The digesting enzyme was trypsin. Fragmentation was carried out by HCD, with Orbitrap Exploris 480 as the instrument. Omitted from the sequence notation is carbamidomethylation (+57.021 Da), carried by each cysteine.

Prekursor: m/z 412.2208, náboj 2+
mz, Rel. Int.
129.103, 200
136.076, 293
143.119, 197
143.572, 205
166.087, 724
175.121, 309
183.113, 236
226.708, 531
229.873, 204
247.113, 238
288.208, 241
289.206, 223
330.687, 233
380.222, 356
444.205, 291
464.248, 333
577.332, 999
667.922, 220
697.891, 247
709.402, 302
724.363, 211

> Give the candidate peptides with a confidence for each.
VM[Oxidation]ITTSR - 99%

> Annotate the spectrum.
ion	m/z
y_1 +R	175.121
y_4 +TTS	464.248
y_5 +I	577.332
y_6 +M[Oxidation]	724.363
b_2 +VM[Oxidation]	247.113
b_2-CH4SO	183.113
parent-CH4SO²⁺	380.222

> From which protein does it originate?
U3 small nucleolar ribonucleoprotein protein IMP4 (IMP4, Q96G21), residues 85 to 91.